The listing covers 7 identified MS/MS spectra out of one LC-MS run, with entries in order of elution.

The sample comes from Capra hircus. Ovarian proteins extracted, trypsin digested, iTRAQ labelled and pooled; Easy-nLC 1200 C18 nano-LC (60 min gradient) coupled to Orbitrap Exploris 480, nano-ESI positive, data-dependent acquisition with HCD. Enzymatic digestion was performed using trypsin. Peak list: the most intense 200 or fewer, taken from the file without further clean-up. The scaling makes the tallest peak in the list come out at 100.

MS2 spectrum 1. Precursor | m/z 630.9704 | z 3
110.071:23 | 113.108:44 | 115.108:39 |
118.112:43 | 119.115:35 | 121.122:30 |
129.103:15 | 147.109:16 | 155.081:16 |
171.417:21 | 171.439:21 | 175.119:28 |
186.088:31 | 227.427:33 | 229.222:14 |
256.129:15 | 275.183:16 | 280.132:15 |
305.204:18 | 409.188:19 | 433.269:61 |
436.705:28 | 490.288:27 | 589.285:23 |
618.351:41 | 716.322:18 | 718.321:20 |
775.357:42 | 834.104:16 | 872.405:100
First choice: [iTRAQ8plex]-QGQGQSEPGEYHNR
How sure: confident, 99%
Calculated monoisotopic mass: 1889.8923 Da
Precursor mass error: -1.6 ppm
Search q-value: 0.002
Neutral mass: 1889.889 Da
Peak annotations:
110.071,H immonium
113.108,reporter
115.108,reporter
118.112,reporter
119.115,reporter
121.122,reporter
155.081,internal PG
175.119,y1
186.088,internal GQ
409.188,y3-NH3
433.269,b1
436.705,y7^2
490.288,b2
589.285,y4
618.351,b3
718.321,y5
775.357,y6
872.405,y7

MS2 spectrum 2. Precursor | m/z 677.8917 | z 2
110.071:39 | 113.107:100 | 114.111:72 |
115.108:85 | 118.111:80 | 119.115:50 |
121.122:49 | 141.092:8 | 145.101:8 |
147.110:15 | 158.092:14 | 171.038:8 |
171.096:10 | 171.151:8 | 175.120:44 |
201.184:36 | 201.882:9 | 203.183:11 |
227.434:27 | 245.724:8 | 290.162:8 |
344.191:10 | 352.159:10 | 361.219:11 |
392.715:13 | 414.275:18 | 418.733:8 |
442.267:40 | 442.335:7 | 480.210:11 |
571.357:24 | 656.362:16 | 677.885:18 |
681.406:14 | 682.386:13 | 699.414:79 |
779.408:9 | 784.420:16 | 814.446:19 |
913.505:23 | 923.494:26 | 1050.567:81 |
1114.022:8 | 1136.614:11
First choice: [iTRAQ8plex]-HVDQPLSVR
How sure: confident, 99%
Calculated monoisotopic mass: 1353.7672 Da
Precursor mass error: +1.3 ppm
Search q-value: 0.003
Neutral mass: 1353.769 Da
Peak annotations:
110.071,H immonium
113.107,reporter
114.111,reporter
115.108,reporter
118.111,reporter
119.115,reporter
121.122,reporter
158.092,y1-NH3
175.120,y1
344.191,y3-NH3
361.219,y3
392.715,b4^2
414.275,a1
442.267,b1
571.357,y5
656.362,b3
677.885,precursor^2
681.406,y6-H2O
682.386,y6-NH3
699.414,y6
784.420,b4
814.446,y7
913.505,y8

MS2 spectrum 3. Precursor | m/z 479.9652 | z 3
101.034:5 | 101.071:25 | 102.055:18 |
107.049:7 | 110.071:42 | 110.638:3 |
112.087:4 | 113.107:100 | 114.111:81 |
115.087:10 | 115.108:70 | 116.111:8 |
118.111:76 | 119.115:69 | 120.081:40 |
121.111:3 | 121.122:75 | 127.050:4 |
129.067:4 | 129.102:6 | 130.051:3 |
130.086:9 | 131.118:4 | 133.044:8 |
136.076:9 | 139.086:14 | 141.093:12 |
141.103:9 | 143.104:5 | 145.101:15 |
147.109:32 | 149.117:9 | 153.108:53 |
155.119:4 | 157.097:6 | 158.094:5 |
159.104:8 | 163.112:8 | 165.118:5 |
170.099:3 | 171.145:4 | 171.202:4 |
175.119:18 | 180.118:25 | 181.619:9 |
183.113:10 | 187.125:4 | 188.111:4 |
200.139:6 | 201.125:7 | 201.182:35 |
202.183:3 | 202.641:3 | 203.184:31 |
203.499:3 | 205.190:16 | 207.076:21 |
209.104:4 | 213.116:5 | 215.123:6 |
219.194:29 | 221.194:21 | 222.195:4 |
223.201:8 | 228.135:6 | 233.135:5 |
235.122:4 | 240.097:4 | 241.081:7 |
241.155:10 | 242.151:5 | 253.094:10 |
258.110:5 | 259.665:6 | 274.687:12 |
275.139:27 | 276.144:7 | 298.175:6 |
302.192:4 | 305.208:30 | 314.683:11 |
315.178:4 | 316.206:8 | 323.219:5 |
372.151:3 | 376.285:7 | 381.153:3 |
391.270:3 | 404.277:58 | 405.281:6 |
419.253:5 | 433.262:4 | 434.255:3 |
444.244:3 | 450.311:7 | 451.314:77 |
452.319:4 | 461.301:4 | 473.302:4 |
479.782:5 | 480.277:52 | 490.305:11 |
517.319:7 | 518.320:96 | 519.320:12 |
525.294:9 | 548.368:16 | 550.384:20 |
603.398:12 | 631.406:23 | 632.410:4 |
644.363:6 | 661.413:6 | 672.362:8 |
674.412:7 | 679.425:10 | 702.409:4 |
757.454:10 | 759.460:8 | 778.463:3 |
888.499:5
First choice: [iTRAQ8plex]-VNLQEVK[iTRAQ8plex]
How sure: confident, 99%
Calculated monoisotopic mass: 1436.8812 Da
Precursor mass error: -5.2 ppm
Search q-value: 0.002
Neutral mass: 1436.874 Da
Peak annotations:
101.071,Q immonium
102.055,E immonium
113.107,reporter
114.111,reporter
115.108,reporter
116.111,reporter
118.111,reporter
119.115,reporter
121.111,reporter
121.122,reporter
305.208,tag ion
376.285,a1
404.277,b1
405.281,b1 isotope
451.314,y1
452.319,y1 isotope
518.320,b2
519.320,b2 isotope
550.384,y2
631.406,b3
632.410,b3 isotope
661.413,y3-H2O
679.425,y3
759.460,b4
888.499,b5

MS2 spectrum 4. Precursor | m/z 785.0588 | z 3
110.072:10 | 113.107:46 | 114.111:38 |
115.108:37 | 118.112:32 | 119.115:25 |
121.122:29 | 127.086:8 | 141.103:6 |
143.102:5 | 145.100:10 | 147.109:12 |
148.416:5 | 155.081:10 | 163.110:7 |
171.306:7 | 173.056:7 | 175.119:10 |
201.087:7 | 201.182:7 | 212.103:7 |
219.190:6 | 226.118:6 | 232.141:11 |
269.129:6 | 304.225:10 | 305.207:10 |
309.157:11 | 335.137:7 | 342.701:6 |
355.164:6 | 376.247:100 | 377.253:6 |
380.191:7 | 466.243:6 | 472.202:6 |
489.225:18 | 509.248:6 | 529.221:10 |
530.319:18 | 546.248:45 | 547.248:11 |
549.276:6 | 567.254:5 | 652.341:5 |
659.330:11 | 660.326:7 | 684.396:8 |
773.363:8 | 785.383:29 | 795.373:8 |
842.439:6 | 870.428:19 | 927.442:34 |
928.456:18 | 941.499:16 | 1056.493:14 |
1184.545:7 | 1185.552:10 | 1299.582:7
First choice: [iTRAQ8plex]-APGPGAEGLDGAEGPNLGPC[Carbamidomethyl]GR
How sure: probable, 90%
Calculated monoisotopic mass: 2352.1435 Da
Precursor mass error: +4.7 ppm
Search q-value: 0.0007
Neutral mass: 2352.155 Da
Peak annotations:
113.107,reporter
114.111,reporter
115.108,reporter
118.112,reporter
119.115,reporter
121.122,reporter
127.086,internal PG-CO
155.081,internal PG
173.056,internal DG
175.119,y1
201.087,internal AE
212.103,internal PN
226.118,internal PGA
232.141,y2
309.157,internal PGPG
355.164,internal PGAE
376.247,b1
377.253,b1 isotope
380.191,internal PGPGA
472.202,y4-NH3
489.225,y4
529.221,y5-NH3
530.319,b3
546.248,y5
547.248,y5 isotope
659.330,y6
684.396,b5
773.363,y7
870.428,y8
927.442,y9
941.499,b8
1056.493,y10
1184.545,y12
1185.552,y12 isotope
1299.582,y13

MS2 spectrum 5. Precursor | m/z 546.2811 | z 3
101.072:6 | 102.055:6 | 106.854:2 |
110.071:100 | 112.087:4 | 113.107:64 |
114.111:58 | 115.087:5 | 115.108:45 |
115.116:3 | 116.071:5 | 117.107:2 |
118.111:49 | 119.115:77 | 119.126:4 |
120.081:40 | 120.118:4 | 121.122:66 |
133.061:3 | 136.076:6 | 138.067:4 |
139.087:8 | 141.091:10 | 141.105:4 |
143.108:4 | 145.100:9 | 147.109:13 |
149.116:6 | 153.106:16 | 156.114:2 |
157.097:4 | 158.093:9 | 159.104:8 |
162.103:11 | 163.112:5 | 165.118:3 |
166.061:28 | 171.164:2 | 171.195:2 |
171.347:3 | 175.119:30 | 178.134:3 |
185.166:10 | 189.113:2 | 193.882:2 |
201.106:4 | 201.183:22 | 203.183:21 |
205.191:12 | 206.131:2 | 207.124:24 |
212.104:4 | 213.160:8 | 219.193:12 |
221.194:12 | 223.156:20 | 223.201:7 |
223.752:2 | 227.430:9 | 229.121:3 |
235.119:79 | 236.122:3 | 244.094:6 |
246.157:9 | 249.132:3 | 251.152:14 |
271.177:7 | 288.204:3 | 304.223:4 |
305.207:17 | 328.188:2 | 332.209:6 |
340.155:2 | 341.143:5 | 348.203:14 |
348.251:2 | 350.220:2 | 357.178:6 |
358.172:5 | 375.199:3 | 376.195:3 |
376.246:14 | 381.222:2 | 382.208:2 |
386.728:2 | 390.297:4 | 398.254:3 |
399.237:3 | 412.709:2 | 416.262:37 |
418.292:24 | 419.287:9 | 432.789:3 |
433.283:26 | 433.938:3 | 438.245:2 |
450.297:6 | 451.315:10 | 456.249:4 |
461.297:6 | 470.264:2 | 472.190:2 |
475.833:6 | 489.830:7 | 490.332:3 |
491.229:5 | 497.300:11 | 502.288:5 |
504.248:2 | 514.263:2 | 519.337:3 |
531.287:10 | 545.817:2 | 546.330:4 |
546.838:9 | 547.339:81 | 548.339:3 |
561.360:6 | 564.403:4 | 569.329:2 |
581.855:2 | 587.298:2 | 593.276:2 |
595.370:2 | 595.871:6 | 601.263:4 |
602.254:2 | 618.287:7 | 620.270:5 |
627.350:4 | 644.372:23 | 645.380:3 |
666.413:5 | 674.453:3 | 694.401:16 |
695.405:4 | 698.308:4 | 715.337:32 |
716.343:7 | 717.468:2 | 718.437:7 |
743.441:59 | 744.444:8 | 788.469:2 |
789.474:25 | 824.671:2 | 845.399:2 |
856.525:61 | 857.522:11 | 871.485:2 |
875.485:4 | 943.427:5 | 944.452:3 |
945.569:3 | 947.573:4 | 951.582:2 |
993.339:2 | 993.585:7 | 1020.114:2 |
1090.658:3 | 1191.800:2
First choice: [iTRAQ8plex]-IEFPMPNEEAR
How sure: probable, 90%
Calculated monoisotopic mass: 1635.8233 Da
Precursor mass error: -1.1 ppm
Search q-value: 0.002
Neutral mass: 1635.821 Da
Peak annotations:
102.055,E immonium
112.087,R-NH3 immonium
113.107,reporter
114.111,reporter
115.108,reporter
115.116,reporter
117.107,reporter
118.111,reporter
119.115,reporter
120.118,reporter
121.122,reporter
158.093,y1-NH3
175.119,y1
246.157,y2
358.172,y6^2
375.199,y3
390.297,a1
418.292,b1
504.248,y4
519.337,a2
601.263,y5-NH3
618.287,y5
666.413,a3
694.401,b3
695.405,b3 isotope
698.308,y6-NH3
715.337,y6
716.343,y6 isotope
943.427,y8
Further peaks fit a co-eluting peptide: [iTRAQ8plex]-AGK[iTRAQ8plex]LDPHLVLDQLR, charge 4, m/z 546.58; its peaks: y2 288.204, y3 416.262, y4 531.287, y5 644.372, y6 743.441, y7 856.525, y8 993.585

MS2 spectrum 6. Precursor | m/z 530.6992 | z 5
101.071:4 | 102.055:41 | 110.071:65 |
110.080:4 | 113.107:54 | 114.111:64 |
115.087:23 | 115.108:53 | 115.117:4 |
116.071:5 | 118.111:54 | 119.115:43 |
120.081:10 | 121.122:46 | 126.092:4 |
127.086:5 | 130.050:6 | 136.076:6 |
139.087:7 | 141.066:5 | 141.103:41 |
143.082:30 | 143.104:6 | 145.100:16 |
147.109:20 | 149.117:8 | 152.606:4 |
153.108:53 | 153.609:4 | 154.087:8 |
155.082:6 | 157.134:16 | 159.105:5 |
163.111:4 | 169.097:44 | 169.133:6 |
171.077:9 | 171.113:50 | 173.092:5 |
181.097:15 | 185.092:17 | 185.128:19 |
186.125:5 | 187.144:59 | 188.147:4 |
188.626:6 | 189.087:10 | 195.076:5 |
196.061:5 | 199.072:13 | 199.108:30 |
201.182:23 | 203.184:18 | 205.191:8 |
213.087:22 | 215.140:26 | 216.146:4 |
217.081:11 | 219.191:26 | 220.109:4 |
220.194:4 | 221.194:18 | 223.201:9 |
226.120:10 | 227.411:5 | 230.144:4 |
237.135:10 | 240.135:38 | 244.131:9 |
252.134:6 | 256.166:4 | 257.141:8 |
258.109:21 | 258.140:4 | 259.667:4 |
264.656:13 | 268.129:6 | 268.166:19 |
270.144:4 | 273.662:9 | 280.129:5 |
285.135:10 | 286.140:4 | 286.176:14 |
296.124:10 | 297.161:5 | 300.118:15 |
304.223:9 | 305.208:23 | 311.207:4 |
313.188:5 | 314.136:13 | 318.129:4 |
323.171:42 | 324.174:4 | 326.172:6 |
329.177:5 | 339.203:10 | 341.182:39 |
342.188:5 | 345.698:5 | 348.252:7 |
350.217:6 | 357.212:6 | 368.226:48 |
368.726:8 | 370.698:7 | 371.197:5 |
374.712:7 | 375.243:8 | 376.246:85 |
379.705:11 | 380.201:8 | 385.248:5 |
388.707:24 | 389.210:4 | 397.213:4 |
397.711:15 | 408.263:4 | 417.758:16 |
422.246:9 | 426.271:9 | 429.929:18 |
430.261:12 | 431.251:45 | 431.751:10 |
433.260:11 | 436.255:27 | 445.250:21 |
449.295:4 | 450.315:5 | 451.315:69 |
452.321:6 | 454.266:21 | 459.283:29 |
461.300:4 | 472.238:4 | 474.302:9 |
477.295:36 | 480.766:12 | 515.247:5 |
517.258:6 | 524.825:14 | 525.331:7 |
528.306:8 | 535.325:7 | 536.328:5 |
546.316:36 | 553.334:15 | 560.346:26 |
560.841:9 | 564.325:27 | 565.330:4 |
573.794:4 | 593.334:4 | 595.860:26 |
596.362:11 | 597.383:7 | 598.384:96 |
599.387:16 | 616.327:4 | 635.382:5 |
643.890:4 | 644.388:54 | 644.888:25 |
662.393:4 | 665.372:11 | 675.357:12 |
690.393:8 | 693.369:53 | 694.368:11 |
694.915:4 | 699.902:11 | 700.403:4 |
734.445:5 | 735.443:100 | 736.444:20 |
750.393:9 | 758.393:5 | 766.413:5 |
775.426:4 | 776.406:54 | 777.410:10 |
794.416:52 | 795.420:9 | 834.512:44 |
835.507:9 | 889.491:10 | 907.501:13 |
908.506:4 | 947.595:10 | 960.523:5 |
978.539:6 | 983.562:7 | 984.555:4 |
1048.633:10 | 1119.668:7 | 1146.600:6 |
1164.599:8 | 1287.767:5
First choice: [iTRAQ8plex]-ATSETLAADPTPAATIVHFK[iTRAQ8plex]
How sure: confident, 99%
Calculated monoisotopic mass: 2648.4635 Da
Precursor mass error: -1.5 ppm
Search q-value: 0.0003
Neutral mass: 2648.460 Da
Peak annotations:
102.055,E immonium
110.071,H immonium
113.107,reporter
114.111,reporter
115.087,internal AA-CO
115.108,reporter
115.117,reporter
118.111,reporter
119.115,reporter
121.122,reporter
141.103,internal PA-CO
143.082,internal AA
155.082,internal AT-H2O
157.134,internal LA-CO
169.097,internal PA
171.077,internal TS-H2O
171.113,internal PT-CO
173.092,internal AT
181.097,internal PT-H2O
185.092,internal DP-CO
185.128,internal LA
187.144,internal TL-CO
188.147,internal TL-CO isotope
189.087,internal TS
199.072,internal SE-H2O
199.108,internal PT
213.087,internal DP
215.140,internal TL
217.081,internal SE
237.135,internal VH
240.135,internal PAA
252.134,internal TPA-H2O
256.166,internal LAA
257.141,internal HF-CO
258.109,internal AAD
268.166,internal TLA-H2O
270.144,internal TPA
285.135,internal HF
286.140,internal HF isotope
286.176,internal TLA
296.124,internal DPT-H2O
300.118,internal TSE-H2O
314.136,internal DPT
318.129,internal TSE
341.182,internal TPAA
342.188,internal TPAA isotope
348.252,a1
350.217,y6^3
357.212,internal TLAA
368.226,y3^2
368.726,y3^2 isotope
376.246,b1
417.758,y4^2
429.929,y9^3
430.261,y9^3 isotope
449.295,a2
451.315,y1
452.321,y1 isotope
454.266,internal PAATI
459.283,b2-H2O
474.302,y5^2
477.295,b2
524.825,y6^2
525.331,y6^2 isotope
546.316,b3-H2O
553.334,internal PAATIV
560.346,y7^2
564.325,b3
565.330,b3 isotope
595.860,y8^2
596.362,y8^2 isotope
598.384,y2
599.387,y2 isotope
635.382,y9-H2O^2
644.388,y9^2
644.888,y9^2 isotope
665.372,a4
675.357,b4-H2O
693.369,b4
694.368,b4 isotope
694.915,y10^2
735.443,y3
736.444,y3 isotope
776.406,b5-H2O
777.410,b5-H2O isotope
794.416,b5
795.420,b5 isotope
834.512,y4
889.491,b6-H2O
907.501,b6
908.506,b6 isotope
947.595,y5
960.523,b7-H2O
978.539,b7
1048.633,y6
1119.668,y7
1146.600,b9-H2O
1164.599,b9
1287.767,y9

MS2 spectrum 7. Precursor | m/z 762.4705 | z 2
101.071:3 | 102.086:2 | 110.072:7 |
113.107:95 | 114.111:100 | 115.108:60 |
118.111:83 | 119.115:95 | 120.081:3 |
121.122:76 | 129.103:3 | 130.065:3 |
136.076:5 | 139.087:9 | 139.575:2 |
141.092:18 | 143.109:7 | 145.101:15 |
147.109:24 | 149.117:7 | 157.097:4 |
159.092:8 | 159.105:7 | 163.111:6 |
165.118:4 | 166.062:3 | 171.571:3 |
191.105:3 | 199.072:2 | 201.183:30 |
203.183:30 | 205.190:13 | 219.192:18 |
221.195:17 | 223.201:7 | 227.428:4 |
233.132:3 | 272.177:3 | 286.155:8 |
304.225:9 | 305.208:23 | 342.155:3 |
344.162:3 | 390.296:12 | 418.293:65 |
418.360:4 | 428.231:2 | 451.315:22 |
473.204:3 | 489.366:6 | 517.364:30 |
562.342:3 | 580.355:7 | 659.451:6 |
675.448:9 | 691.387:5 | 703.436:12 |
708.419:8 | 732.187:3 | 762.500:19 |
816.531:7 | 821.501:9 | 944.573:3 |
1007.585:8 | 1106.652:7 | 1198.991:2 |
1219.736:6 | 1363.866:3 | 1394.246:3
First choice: [iTRAQ8plex]-IVWLQEK[iTRAQ8plex]
How sure: confident, 99%
Calculated monoisotopic mass: 1522.9333 Da
Precursor mass error: -4.5 ppm
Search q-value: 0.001
Neutral mass: 1522.926 Da
Peak annotations:
101.071,Q immonium
113.107,reporter
114.111,reporter
115.108,reporter
118.111,reporter
119.115,reporter
121.122,reporter
159.092,W immonium
390.296,a1
418.293,b1
428.231,internal WLQ
451.315,y1
489.366,a2
517.364,b2
562.342,y2-H2O
580.355,y2
675.448,a3
691.387,y3-NH3
703.436,b3
708.419,y3
816.531,b4
821.501,y4
944.573,b5
1007.585,y5
1106.652,y6